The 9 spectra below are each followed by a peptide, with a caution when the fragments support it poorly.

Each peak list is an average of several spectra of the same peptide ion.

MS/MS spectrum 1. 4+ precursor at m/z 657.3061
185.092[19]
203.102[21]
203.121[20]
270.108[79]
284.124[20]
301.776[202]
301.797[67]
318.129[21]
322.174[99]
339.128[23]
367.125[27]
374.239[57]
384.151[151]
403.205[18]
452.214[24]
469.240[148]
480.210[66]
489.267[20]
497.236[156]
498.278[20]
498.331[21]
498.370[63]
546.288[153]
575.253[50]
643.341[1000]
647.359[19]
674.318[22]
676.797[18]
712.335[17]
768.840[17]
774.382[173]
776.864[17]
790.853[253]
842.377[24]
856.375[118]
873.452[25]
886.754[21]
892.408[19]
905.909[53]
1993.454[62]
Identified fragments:
185.092 → b2-H2O
203.102 → b2
270.108 → internal PGD
284.124 → internal PEG
318.129 → b3
322.174 → y6^2+
374.239 → y3
384.151 → internal PGDN
489.267 → y4
497.236 → internal PGDNI
546.288 → y5
643.341 → y6
774.382 → y7
873.452 → y8
Ranking:
1. TTDVTGT[Phospho]IELPEGVEMVMPGDNIK, 0.65
2. TTDVT[Phospho]GTIELPEGVEMVMPGDNIK, 0.20

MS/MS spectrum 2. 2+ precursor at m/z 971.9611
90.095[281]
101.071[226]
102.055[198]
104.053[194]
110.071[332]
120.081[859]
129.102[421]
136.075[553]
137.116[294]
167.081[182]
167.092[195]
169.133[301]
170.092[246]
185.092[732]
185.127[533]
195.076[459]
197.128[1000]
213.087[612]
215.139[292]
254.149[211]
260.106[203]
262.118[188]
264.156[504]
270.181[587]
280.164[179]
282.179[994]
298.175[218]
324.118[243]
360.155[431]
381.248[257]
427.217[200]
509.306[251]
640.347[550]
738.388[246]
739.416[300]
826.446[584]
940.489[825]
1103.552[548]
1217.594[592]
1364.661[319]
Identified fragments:
101.071 → imm(Q)
102.055 → imm(E)
104.053 → imm(M)
120.081 → imm(F)
136.075 → imm(Y)
826.446 → y6-NH3
Ranking:
1. LMTEFNYNSVM[Carbamidomethyl]QVPR[Carbamidomethyl], 0.45
2. LM[Carbamidomethyl]TEFNYNSVMQVPR[Carbamidomethyl], 0.05

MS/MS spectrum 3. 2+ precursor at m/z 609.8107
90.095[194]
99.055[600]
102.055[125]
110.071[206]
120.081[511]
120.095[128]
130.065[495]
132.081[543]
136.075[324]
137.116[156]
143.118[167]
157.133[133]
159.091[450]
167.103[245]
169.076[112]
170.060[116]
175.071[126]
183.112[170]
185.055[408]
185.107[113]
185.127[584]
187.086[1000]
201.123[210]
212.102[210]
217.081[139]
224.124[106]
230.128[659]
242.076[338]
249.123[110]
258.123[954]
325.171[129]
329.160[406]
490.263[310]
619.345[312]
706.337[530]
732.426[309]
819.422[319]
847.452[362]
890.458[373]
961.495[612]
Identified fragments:
102.055 → imm(E)
120.081 → imm(F)
159.091 → imm(W)
183.112 → internal LS-H2O
185.127 → y1
201.123 → internal LS
217.081 → internal SE
230.128 → a2
249.123 → internal FT
258.123 → b2
329.160 → b3
490.263 → y4
706.337 → y6
819.422 → y7
890.458 → y8
961.495 → y9
Ranking:
1. AWAALSEFTGR[Label:13C(6)15N(4)], 0.99
Bond coverage: 6 of 10

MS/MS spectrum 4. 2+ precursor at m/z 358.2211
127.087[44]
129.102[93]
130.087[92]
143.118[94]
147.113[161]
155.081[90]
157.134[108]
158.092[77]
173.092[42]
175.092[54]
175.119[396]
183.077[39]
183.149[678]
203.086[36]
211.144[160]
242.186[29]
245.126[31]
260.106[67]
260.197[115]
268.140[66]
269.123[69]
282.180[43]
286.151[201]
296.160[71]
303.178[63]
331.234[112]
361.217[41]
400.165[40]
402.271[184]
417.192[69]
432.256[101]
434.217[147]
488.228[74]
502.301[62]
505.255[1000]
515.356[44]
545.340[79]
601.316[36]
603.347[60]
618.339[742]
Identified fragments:
129.102 → y1-H2O
130.087 → y1-NH3
147.113 → y1
173.092 → a2
183.077 → b2-H2O
242.186 → y2-H2O
260.197 → y2
296.160 → b3-H2O
331.234 → y3
402.271 → y4
515.356 → y5
Ranking:
1. EALAALK, 0.75
2. EAIAALK, 0.20

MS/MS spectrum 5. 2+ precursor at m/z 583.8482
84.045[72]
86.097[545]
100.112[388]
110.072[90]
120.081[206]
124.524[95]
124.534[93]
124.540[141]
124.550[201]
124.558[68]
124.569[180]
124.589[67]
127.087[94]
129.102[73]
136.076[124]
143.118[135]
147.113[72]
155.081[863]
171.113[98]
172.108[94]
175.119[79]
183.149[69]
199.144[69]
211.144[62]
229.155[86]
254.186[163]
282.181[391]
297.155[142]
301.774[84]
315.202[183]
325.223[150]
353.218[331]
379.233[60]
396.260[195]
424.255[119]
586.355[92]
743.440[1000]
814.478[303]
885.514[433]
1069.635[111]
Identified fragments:
86.097 → imm(L/I)
127.087 → a2
143.118 → internal IG-CO
155.081 → b2
171.113 → internal IG
175.119 → y1
183.149 → internal PI-CO
199.144 → internal I[Methyl]A
211.144 → internal PI
254.186 → a3
282.181 → b3
325.223 → a4
353.218 → b4
396.260 → a5
424.255 → b5
743.440 → y7
814.478 → y8
885.514 → y9
1069.635 → y11
Ranking:
1. PGI[Methyl]AAPIIGTSR, 0.99
Bond coverage: 6 of 11

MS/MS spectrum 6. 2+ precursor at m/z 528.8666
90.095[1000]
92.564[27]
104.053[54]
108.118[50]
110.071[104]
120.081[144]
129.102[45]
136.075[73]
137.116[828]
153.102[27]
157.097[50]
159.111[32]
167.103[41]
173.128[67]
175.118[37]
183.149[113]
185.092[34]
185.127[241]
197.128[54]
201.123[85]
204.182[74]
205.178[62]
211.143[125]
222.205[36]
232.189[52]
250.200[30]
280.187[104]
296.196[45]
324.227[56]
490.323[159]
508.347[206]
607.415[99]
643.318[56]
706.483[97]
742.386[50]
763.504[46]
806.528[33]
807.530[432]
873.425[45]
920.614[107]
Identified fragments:
185.127 → y1
222.205 → a2
232.189 → b2-H2O
250.200 → b2
296.196 → internal VVP
324.227 → internal PIL
508.347 → y4
607.415 → y5
706.483 → y6
807.530 → y7
920.614 → y8
Ranking:
1. K[Label:13C(6)15N(2)]ITVVPILR[Label:13C(6)15N(4)], 0.99
Bond coverage: 6 of 8

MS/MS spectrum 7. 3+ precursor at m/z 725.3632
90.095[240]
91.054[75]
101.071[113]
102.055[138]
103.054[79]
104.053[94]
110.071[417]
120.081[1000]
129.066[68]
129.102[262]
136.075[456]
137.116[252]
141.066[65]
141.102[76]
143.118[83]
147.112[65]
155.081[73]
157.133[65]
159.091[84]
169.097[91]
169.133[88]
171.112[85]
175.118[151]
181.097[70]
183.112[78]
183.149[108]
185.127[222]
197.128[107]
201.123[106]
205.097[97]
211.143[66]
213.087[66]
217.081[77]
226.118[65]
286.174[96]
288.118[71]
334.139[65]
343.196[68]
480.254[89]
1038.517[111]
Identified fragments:
101.071 → imm(Q)
102.055 → imm(E)
110.071 → imm(H)
120.081 → imm(F)
185.127 → y1
205.097 → b2
288.118 → internal TGE
334.139 → internal DAF
343.196 → y3
480.254 → y4
1038.517 → y9
Ranking:
1. FGVDAFITGEVSEQTIHSAR[Label:13C(6)15N(4)], 0.90
Bond coverage: 5 of 19

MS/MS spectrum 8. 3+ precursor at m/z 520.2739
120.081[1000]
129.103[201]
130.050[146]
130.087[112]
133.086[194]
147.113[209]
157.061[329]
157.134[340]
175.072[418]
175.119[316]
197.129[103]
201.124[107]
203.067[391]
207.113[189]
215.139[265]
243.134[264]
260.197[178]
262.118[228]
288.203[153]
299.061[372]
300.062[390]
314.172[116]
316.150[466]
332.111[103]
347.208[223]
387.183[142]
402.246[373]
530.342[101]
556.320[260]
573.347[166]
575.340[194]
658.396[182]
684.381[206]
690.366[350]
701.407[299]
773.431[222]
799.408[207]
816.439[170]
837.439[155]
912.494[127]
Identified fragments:
175.072 → a2
175.119 → y1
203.067 → b2
288.203 → y2
316.150 → b3
387.183 → b4
402.246 → y3
530.342 → y4
658.396 → y6
773.431 → y7
Ranking:
1. SDLALE[Carboxy]LDGAKNLR, 0.99
Bond coverage: 9 of 13

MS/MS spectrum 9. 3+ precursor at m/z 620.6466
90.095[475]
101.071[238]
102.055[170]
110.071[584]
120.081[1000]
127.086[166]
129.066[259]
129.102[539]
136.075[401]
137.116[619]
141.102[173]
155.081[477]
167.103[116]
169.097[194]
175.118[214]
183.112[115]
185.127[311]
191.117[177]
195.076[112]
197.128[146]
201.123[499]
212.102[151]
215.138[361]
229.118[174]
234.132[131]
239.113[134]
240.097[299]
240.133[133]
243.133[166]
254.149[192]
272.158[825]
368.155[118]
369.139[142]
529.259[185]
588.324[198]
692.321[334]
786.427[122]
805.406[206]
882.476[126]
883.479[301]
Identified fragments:
101.071 → a1
102.055 → imm(E)
120.081 → imm(F)
136.075 → imm(Y)
185.127 → y1
239.113 → b2-H2O
240.097 → b2-NH3
254.149 → y2-H2O
272.158 → y2
368.155 → b3-H2O
369.139 → b3-NH3
529.259 → y5
692.321 → y6
805.406 → y7
Ranking:
1. QQEIAFSDK[Label:13C(6)15N(2)]LYAADSR[Label:13C(6)15N(4)], 0.90
Bond coverage: 5 of 15

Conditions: Sample species: Escherichia coli. The fragments were produced by HCD.